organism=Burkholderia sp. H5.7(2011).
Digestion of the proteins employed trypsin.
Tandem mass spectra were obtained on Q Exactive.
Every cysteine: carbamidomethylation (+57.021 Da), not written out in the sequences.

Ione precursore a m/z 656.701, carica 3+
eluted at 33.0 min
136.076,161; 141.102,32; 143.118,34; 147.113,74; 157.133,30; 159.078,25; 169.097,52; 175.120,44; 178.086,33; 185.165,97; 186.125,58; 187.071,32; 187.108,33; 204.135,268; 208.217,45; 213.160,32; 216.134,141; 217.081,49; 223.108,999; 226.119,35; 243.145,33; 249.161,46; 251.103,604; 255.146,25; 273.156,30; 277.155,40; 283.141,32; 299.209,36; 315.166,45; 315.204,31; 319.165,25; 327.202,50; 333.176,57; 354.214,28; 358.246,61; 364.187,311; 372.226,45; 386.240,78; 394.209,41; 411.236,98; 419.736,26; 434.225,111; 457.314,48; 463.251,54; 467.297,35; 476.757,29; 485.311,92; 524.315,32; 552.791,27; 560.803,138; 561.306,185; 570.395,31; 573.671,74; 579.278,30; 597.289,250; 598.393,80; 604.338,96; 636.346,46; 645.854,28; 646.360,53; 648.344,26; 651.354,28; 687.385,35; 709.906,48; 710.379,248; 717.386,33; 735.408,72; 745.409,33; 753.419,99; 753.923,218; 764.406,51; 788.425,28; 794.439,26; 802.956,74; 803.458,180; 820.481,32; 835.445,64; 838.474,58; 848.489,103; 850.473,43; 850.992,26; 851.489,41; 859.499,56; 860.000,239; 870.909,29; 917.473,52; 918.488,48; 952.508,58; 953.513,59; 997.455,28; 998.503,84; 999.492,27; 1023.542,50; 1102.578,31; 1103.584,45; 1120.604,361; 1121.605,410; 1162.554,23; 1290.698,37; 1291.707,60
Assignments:
147.113 → y1
204.135 → y2
333.176 → y3
434.225 → y4
597.289 → y5
710.379 → y6
838.474 → y7
419.736 → y7++
952.508 → y8
476.757 → y8++
1023.542 → y9
1120.604 → y10
560.803 → y10++
1290.698 → y12
645.854 → y12++
709.906 → y13++
753.419 → y14++
802.956 → y15++
859.499 → y16++
251.103 → b2
364.187 → b3
463.251 → b4
735.408 → b7
848.489 → b8
186.125 → y2-H2O
187.108 → y2-NH3
315.166 → y3-H2O
579.278 → y5-H2O
1102.578 → y10-H2O
1103.584 → y10-NH3
794.439 → y15-NH3++
850.992 → y16-NH3++
717.386 → b7-H2O
223.108 → a2
141.102 → internal-PA-CO
159.078 → internal-EG-CO
169.097 → internal-PA
185.165 → internal-LV-CO
187.071 → internal-EG
213.160 → internal-LV
216.134 → internal-SK
243.145 → internal-NK
249.161 → internal-YL-CO
255.146 → internal-SKG-H2O
273.156 → internal-SKG
277.155 → internal-YL
283.141 → internal-PAN
299.209 → internal-KGI
315.204 → internal-VSK
372.226 → internal-VSKG
386.240 → internal-SKGI
411.236 → internal-PANK
687.385 → internal-PANKIY
136.076 → imm. Y
561.306 → y10++ isotope
851.489 → y16-NH3++ isotope
953.513 → y8 isotope
1121.605 → y10 isotope
Top hit: SYLVSKGIPANKIYTEGK - 99%
Modified residues: none
Calculated monoisotopic mass: 1967.0728 Da
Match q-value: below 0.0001
Precursor neutral mass: 1967.081 Da
Residues whose order the peaks leave open: S1-Y2
Probably co-isolated: TDVYAQAVYQR (2+, m/z 657.33): y1 175.120, b2 217.081, y5 636.346, y6 764.406, y7 835.445, y8 998.503